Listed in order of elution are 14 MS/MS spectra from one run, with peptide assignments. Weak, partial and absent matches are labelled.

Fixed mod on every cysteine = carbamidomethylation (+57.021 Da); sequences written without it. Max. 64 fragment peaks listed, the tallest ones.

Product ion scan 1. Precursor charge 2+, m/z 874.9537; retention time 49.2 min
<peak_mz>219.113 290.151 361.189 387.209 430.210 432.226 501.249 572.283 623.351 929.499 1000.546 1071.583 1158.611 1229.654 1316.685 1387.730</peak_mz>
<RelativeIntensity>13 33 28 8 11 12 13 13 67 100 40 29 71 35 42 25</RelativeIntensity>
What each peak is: y10 at 929.499, y11 at 1000.546, y12 at 1071.583, y13 at 1158.611, y14 at 1229.654, y15 at 1316.685, y16 at 1387.730, b2 at 219.113, b3 at 290.151, b4 at 361.189, b5 at 432.226, b6-H2O at 501.249, b7-H2O at 572.283
Potential peptides:
- FAAAASASAAPAAGGATEKK selected as M+1 (strong, 90%)
Calculated monoisotopic mass: 1746.8901 Da; Bonds covered: 9 of 19

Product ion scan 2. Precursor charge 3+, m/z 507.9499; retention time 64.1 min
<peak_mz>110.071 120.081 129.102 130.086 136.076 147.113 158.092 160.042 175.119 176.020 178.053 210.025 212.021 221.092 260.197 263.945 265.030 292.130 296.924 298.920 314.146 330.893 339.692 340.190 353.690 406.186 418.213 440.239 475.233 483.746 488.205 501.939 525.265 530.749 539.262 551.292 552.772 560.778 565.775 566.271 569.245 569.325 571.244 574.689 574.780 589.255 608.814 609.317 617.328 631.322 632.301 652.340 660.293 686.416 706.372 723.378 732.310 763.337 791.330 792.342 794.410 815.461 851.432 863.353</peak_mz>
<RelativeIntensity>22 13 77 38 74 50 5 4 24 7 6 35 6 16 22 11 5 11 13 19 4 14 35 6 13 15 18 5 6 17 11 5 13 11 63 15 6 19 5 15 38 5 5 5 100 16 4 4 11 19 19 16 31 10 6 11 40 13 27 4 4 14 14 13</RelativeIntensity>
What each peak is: y1 at 147.113, y2 at 260.197, y6 at 686.416, y7 at 815.461, b6 at 706.372, b6++ at 353.690, b7++ at 418.213, b8++ at 475.233, b9++ at 539.262, b10++ at 574.780, b11++ at 631.322, y1-H2O at 129.102, y1-NH3 at 130.086, b9-NH3++ at 530.749, b10-H2O++ at 565.775, b10-NH3++ at 566.271, precursor-NH3+++ at 501.939, int. NQA at 314.146, immonium H at 110.071
Potential peptides:
- GLRNQHENQAILK selected as M+1 (very strong, 99%)
Calculated monoisotopic mass: 1519.8219 Da; Bonds covered: 7 of 12

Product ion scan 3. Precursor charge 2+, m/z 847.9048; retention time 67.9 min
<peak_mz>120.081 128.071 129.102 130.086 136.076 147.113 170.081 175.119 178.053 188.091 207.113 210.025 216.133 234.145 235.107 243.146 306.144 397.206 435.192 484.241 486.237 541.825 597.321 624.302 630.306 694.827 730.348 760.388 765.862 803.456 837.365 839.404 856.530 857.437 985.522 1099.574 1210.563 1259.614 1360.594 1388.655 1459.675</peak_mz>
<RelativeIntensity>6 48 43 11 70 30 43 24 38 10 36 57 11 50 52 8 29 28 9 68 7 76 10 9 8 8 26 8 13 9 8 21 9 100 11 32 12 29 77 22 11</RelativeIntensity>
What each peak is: y1 at 147.113, y2 at 234.145, y3 at 397.206, y4 at 484.241, y5 at 597.321, y6 at 760.388, y7 at 857.437, y8 at 985.522, y9 at 1099.574, y10 at 1259.614, y10++ at 630.306, y11 at 1388.655, y11++ at 694.827, y12 at 1459.675, y12++ at 730.348, y13++ at 765.862, b2 at 235.107, b3 at 306.144, b4 at 435.192, b7 at 837.365, b10 at 1210.563, y1-H2O at 129.102, y1-NH3 at 130.086, y2-H2O at 216.133, a2 at 207.113, int. NK at 243.146, int. PYISY at 624.302, immonium Y at 136.076
Potential peptides:
- YAAECNKPYISYSK selected as M+1 (very strong, 99%)
Calculated monoisotopic mass: 1692.7818 Da; Bonds covered: 13 of 13

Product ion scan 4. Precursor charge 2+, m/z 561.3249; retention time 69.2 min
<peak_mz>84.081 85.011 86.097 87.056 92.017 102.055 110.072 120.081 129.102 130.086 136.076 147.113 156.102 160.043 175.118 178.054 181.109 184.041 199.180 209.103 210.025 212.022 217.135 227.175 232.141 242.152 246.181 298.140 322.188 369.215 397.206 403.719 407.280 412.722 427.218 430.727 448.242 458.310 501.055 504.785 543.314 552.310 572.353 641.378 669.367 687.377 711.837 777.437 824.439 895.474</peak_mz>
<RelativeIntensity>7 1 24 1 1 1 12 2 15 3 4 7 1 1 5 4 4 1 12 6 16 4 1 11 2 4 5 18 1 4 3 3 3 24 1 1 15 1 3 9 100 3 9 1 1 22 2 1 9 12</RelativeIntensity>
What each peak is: y1 at 175.118, y2 at 232.141, y4 at 458.310, y5 at 572.353, y6 at 687.377, y7 at 824.439, y7++ at 412.722, y8 at 895.474, y8++ at 448.242, y9++ at 504.785, b2 at 227.175, b7 at 777.437, a2 at 199.180, int. AH-CO at 181.109, int. AH at 209.103, int. LAH at 322.188, immonium L/I at 86.097, immonium N at 87.056, immonium H at 110.072
Potential peptides:
- ILAHN[+0.9840]NLIGR (very strong, 98%)
Calculated monoisotopic mass: 1120.6353 Da; Precursor error: -0.0 ppm; Bonds covered: 9 of 9

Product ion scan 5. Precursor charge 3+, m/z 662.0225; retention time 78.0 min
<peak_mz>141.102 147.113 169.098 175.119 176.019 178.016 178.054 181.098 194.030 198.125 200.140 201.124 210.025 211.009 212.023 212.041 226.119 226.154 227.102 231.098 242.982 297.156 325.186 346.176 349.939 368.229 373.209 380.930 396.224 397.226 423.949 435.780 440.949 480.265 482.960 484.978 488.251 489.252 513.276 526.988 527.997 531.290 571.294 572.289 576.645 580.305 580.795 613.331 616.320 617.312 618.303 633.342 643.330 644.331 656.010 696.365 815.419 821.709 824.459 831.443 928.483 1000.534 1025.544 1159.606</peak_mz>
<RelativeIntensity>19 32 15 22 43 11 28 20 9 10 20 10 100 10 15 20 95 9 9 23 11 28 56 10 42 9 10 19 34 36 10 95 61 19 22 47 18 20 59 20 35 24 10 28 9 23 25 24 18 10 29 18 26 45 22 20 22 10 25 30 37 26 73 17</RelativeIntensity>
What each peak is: y1 at 147.113, y3 at 373.209, y10 at 1159.606, y10++ at 580.305, y14++ at 815.419, b2 at 226.154, b6 at 696.365, b7 at 824.459, y10-H2O++ at 571.294, b3-NH3++ at 169.098, b4-H2O++ at 226.119, precursor-NH3+++ at 656.010
Potential peptides:
- KPQDNLKPEGEFVKPEK selected as M+1 (very weak, 35%)

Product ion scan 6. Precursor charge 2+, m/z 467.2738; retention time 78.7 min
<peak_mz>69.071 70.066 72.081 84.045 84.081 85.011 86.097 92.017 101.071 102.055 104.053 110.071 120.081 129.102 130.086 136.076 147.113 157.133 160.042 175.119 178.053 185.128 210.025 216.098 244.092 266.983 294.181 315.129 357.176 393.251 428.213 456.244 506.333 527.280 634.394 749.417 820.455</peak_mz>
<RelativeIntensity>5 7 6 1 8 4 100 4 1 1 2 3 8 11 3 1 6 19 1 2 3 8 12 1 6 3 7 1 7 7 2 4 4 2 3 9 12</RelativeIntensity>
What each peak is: y1 at 147.113, y2 at 294.181, y3 at 393.251, y4 at 506.333, y5 at 634.394, y6 at 749.417, y7 at 820.455, b2 at 185.128, b4 at 428.213, y1-H2O at 129.102, y1-NH3 at 130.086, a2 at 157.133, int. N[+0.9840]Q-CO at 216.098, int. N[+0.9840]Q at 244.092, int. AN[+0.9840]Q at 315.129, int. N[+0.9840]QI at 357.176, int. N[+0.9840]QIV at 456.244, immonium V at 72.081, immonium Q-NH3 at 84.045, immonium K-NH3 at 84.081, immonium L/I at 86.097, immonium Q at 101.071, immonium F at 120.081
Potential peptides:
- IAN[+0.9840]QIVFK (very strong, 98%)
Calculated monoisotopic mass: 932.5331 Da; Precursor error: -0.1 ppm; Bonds covered: 7 of 7

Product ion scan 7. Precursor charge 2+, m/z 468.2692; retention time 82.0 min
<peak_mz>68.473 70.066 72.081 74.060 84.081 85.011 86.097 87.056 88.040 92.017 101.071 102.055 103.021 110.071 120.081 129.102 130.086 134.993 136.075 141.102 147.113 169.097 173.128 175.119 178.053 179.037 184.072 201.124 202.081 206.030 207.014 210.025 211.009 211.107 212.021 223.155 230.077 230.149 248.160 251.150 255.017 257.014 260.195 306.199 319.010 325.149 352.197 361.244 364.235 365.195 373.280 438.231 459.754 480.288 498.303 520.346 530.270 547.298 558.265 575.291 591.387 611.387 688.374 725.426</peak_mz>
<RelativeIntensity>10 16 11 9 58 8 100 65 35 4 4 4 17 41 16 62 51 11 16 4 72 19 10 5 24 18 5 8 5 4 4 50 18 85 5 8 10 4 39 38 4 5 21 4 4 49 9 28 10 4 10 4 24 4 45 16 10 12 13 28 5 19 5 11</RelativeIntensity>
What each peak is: y1 at 147.113, y2 at 248.160, y3 at 361.244, y4 at 498.303, y5 at 611.387, y5++ at 306.199, y6 at 725.426, b2 at 211.107, b3 at 325.149, b4 at 438.231, b5 at 575.291, b6 at 688.374, y1-H2O at 129.102, y1-NH3 at 130.086, y2-H2O at 230.149, y4-H2O at 480.288, b5-NH3 at 558.265, a5 at 547.298, precursor-NH3++ at 459.754, int. LH-CO at 223.155, int. LH at 251.150, int. HLT at 352.197, int. LHL at 364.235, int. NLH at 365.195, immonium T at 74.060, immonium K-NH3 at 84.081, immonium L/I at 86.097, immonium N at 87.056, immonium H at 110.071
Potential peptides:
- LN[-17.0265]NLHLTK (moderate, 70%)

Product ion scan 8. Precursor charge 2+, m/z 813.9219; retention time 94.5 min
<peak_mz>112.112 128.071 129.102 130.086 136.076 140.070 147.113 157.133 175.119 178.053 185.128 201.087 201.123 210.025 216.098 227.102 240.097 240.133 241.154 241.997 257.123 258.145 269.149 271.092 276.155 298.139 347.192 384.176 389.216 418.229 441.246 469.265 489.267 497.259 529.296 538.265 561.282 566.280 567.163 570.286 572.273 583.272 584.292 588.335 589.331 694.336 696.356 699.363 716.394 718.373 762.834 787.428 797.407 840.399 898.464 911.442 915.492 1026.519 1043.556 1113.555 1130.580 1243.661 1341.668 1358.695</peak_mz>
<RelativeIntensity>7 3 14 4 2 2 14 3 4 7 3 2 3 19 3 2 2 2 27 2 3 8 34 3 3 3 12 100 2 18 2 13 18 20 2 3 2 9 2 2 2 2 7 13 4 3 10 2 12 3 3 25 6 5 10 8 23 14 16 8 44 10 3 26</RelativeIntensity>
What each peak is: y1 at 147.113, y2 at 276.155, y3 at 347.192, y4 at 418.229, y5 at 489.267, y6 at 588.335, y7 at 716.394, y8 at 787.428, y9 at 915.492, y10 at 1043.556, y11 at 1130.580, y12 at 1243.661, y13 at 1358.695, b2 at 269.149, b3 at 384.176, b4 at 497.259, b5 at 584.292, b8 at 911.442, y1-H2O at 129.102, y1-NH3 at 130.086, y2-H2O at 258.145, y7-NH3 at 699.363, y9-NH3 at 898.464, y10-NH3 at 1026.519, y11-NH3 at 1113.555, y13-NH3 at 1341.668, b5-H2O at 566.280, b6-H2O at 694.336, a1 at 112.112, a2 at 241.154, a4 at 469.265, int. AE at 201.087, int. LS at 201.123, int. SQ at 216.098, int. QQ at 257.123
Potential peptides:
- [+26.0157]-IEDLSQQAQVAAAEK (moderate, 80%)

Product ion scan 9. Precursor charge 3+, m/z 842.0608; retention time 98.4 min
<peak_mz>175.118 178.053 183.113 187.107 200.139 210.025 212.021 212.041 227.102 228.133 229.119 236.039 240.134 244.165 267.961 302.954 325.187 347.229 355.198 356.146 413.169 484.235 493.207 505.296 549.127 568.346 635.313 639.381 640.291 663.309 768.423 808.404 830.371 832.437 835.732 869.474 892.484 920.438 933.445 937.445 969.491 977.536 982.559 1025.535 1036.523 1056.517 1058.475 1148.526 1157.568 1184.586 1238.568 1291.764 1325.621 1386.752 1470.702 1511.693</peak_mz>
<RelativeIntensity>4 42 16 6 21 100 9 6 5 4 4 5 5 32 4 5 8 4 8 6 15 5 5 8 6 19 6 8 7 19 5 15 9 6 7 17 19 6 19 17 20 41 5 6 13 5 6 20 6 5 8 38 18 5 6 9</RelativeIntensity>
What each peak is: y3 at 347.229, y5 at 505.296, y8 at 808.404, y9 at 937.445, y10 at 1036.523, y12 at 1238.568, y13 at 1325.621, y13++ at 663.309, y14 at 1511.693, y17++ at 933.445, y21++ at 1148.526, b2 at 228.133, y9-NH3 at 920.438, b4-NH3 at 413.169, b6-H2O at 640.291, a2 at 200.139, precursor-H2O+++ at 835.732, int. PEK at 355.198, int. EPE at 356.146
Potential peptides:
- QVSDVEPEKWSSDVETSDGTSIK selected as M+1 (strong, 85%)
Calculated monoisotopic mass: 2522.1660 Da; Bonds covered: 10 of 22

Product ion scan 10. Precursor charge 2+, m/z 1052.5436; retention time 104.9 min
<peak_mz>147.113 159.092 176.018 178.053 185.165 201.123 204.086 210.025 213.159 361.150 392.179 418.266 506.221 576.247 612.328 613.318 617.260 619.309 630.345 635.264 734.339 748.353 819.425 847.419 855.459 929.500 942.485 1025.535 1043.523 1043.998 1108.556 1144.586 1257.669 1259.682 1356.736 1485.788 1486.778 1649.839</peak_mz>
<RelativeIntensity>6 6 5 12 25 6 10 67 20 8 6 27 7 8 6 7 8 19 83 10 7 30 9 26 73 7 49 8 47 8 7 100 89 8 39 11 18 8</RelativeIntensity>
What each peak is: y1 at 147.113, y4 at 418.266, y6 at 630.345, y8 at 855.459, y9 at 942.485, y11 at 1144.586, y12 at 1257.669, y13 at 1356.736, y14 at 1485.788, b2 at 213.159, b6 at 619.309, b7 at 748.353, b8 at 847.419, y6-H2O at 612.328, y6-NH3 at 613.318, y10-H2O at 1025.535, a2 at 185.165, a8 at 819.425, int. YEV at 392.179
Potential peptides:
- VIEGGYEVITTSPQPN[+0.9840]GTIK (strong, 95%)
Calculated monoisotopic mass: 2103.0736 Da; Precursor error: -0.4 ppm; Bonds covered: 10 of 19

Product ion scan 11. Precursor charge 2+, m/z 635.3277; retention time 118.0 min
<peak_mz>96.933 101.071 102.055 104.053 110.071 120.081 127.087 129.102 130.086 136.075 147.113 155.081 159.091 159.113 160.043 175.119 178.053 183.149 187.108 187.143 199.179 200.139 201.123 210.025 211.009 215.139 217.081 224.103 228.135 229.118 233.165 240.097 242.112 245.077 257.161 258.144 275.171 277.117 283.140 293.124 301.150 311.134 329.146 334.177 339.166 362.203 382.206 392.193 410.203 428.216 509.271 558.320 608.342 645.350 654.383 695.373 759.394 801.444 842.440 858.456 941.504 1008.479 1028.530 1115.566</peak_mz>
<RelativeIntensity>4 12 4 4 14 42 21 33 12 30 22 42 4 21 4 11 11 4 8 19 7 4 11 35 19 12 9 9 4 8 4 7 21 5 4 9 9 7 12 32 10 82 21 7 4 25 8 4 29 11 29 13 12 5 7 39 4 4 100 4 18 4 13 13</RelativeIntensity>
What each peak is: y1 at 147.113, y2 at 275.171, y3 at 362.203, y4 at 509.271, y5 at 608.342, y6 at 695.373, y7 at 842.440, y8 at 941.504, y9 at 1028.530, y10 at 1115.566, b2 at 155.081, b3 at 242.112, b4 at 329.146, b5 at 428.216, y1-H2O at 129.102, y1-NH3 at 130.086, y2-H2O at 257.161, y2-NH3 at 258.144, b3-H2O at 224.103, b4-H2O at 311.134, b5-H2O at 410.203, a2 at 127.087, a4 at 301.150, int. SV-CO at 159.113, int. SV at 187.108, int. SVF at 334.177, immonium Q at 101.071, immonium F at 120.081
Potential peptides:
- [+26.0157]-AGSSVFSVFSQK (strong, 85%)
Calculated monoisotopic mass: 1268.6401 Da; Precursor error: +0.6 ppm; Bonds covered: 10 of 11

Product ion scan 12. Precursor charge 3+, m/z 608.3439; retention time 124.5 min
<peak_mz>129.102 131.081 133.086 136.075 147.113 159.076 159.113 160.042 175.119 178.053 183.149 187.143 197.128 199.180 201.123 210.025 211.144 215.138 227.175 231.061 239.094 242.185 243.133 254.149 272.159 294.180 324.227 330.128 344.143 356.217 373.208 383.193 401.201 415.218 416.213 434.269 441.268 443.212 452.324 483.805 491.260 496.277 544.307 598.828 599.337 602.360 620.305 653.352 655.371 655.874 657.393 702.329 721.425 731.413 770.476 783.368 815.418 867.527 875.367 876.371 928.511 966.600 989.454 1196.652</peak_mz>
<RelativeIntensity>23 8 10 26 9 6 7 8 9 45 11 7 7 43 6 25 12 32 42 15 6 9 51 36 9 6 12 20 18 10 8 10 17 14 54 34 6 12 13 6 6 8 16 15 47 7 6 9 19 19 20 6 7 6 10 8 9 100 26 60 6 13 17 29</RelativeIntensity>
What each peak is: y1 at 147.113, y4 at 416.213, y5 at 544.307, y6 at 657.393, y7 at 770.476, y8 at 867.527, y8++ at 434.269, y9 at 966.600, y9++ at 483.805, y11 at 1196.652, y11++ at 598.828, y12++ at 655.371, b2 at 159.076, b3 at 272.159, b4 at 401.201, y1-H2O at 129.102, b3-H2O at 254.149, b4-H2O at 383.193, b5-H2O at 496.277, a2 at 131.081, a4 at 373.208, int. PIL at 324.227, int. N[+0.9840]DV at 330.128, int. IN[+0.9840]D at 344.143, int. IEI at 356.217, int. IN[+0.9840]DV at 443.212, int. PILK at 452.324, y12++ M+1 at 655.874
Potential peptides:
- GTIEIIN[+0.9840]DVPILKPGDK (strong, 95%)
Calculated monoisotopic mass: 1822.0088 Da; Precursor error: +0.6 ppm; Bonds covered: 12 of 16

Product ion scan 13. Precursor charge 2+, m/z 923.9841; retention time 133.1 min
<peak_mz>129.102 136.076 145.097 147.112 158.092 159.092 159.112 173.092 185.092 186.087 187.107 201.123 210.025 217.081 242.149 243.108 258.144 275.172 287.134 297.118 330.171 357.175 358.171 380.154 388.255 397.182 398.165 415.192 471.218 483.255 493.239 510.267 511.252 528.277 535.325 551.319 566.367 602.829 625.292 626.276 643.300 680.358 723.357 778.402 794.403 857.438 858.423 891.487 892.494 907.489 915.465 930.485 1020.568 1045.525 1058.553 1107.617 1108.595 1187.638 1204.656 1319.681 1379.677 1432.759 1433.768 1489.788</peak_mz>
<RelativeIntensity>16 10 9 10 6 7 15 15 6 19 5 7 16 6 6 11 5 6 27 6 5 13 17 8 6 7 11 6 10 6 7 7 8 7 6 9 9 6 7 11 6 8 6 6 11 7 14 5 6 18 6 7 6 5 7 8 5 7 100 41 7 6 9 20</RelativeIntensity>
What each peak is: none made
Potential peptides: unassigned

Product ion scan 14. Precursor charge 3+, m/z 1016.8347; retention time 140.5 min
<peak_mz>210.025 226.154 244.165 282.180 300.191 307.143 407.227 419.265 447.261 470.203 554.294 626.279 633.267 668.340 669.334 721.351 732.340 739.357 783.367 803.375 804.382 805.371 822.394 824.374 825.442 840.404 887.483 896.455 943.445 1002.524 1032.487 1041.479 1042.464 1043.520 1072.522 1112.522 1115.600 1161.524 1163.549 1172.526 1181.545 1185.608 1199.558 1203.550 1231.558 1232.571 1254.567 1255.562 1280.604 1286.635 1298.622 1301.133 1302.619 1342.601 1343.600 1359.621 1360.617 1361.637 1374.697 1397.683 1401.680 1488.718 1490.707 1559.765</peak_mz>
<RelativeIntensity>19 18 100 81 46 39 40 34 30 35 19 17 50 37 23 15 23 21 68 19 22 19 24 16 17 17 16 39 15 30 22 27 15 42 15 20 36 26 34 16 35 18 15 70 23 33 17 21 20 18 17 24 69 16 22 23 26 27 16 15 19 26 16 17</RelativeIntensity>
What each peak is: y7 at 887.483, y8 at 1002.524, y9 at 1115.600, y11 at 1374.697, y26++ at 1488.718, b8 at 824.374, b11 at 1163.549
Potential peptides:
- AGNVDVHMPELPLNADCVLDELQTQLR selected as M+1 (weak, 55%)
- AGNVDVHMPELPLN[+0.9840]ADCVLDELQTQLR (very weak, 35%)

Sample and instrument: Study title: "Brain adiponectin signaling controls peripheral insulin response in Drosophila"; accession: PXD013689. The sample analysed here came from Drosophila melanogaster. Experimental condition: material: whole larvae lysate; extract: anti-Myc immunoprecipitation. Cleavage enzyme: trypsin. Instrument for these spectra: Q Exactive.